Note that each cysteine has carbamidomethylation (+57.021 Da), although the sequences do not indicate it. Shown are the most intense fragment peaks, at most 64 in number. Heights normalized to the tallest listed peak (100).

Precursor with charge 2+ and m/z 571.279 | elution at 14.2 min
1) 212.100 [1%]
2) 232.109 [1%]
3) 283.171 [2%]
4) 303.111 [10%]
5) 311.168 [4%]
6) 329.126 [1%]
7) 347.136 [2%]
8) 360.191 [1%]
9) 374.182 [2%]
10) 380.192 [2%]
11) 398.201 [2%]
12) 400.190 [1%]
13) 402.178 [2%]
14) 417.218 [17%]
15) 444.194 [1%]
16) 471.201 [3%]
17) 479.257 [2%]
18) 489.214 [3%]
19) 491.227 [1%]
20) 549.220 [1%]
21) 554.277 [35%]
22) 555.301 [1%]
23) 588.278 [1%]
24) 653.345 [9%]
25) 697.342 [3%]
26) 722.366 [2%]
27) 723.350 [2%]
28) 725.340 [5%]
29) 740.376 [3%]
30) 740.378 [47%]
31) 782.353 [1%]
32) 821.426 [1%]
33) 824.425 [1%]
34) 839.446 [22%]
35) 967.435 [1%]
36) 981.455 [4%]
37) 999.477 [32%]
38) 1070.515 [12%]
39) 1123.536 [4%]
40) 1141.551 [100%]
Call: AACVSVHGANR [0.99]
Modifications: only the fixed ones
Formula: C45H76N18O15S
Explained intensity: 92%
Backbone bonds with an ion: 9 of 10
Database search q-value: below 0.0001
Taxon: Caulobacter vibrioides
Observed mass: 1140.543 Da
Order not fixed by the main ion series: A9-N10
Labelled peaks: 1141.551 -> p; 740.378 -> y7; 554.277 -> y5; 999.477 -> y9; 839.446 -> y8; 417.218 -> y4; 1070.515 -> y10; 303.111 -> b3; 653.345 -> y6; 725.340 -> b7; 981.455 -> y9-H2O; 697.342 -> a7; 471.201 -> b5-H2O; 489.214 -> b5; 723.350 -> y7-NH3; 722.366 -> y7-H2O; 402.178 -> b4; 374.182 -> a4; 347.136 -> int(CVS); 821.426 -> y8-H2O; 588.278 -> b6; 782.353 -> b8; 329.126 -> int(CVS-H2O); 400.190 -> y4-NH3; 967.435 -> b10

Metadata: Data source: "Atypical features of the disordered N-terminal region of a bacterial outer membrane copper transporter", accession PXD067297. Sample: Caulobacter vibrioides NA1000. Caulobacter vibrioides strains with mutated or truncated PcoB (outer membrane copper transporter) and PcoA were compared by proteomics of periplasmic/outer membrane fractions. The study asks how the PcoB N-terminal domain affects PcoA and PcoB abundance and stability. Conditions of this sample: strain: NA1000; medium: PYE. Proteins were subjected to digestion with trypsin. Acquisition was done on timsTOF Pro.